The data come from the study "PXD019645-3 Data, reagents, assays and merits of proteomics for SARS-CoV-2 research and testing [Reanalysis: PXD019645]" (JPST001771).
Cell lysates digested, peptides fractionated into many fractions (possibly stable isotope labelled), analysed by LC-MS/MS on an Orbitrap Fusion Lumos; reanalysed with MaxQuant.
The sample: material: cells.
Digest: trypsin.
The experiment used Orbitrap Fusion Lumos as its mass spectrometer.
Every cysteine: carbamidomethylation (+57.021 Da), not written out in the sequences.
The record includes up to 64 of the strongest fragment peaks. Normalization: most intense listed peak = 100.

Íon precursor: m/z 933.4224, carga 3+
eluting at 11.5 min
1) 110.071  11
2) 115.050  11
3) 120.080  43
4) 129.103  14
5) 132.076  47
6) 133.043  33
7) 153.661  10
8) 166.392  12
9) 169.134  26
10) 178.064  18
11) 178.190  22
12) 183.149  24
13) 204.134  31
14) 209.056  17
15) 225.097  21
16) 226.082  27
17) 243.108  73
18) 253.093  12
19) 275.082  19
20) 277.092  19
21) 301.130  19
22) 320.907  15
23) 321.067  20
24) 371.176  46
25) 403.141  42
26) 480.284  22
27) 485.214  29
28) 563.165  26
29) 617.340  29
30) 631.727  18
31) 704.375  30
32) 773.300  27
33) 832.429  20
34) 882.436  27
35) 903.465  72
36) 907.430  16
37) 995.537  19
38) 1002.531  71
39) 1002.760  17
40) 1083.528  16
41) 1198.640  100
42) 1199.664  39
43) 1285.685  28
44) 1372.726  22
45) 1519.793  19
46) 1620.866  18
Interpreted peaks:
204.134 y2
480.284 y4
617.340 y5
704.375 y6
832.429 y7
903.465 y8
1002.531 y9
1198.640 y11
1285.685 y12
1372.726 y13
1519.793 y14
1620.866 y15
243.108 b2
403.141 b3
563.165 b4
773.300 b6
129.103 y1-H2O
225.097 b2-H2O
226.082 b2-NH3
275.082 int(CN)
301.130 int(HY)
321.067 int(CC)
371.176 int(CPI)
485.214 int(PICN)
110.071 imm. H
120.080 imm. F
133.043 imm. C(cam)
Ranked matches:
* NQCCPICNMTFSSPVVAQSHYLGK | 99%
Molecular formula: C118H184N34O37S4
Precursor mass error: +0.3 ppm
Share of listed intensity explained: 70%
Residues the ladder does not order: N1-Q2, P5-I6, C7-M9, P14-V15, Y21-L22, G23-K24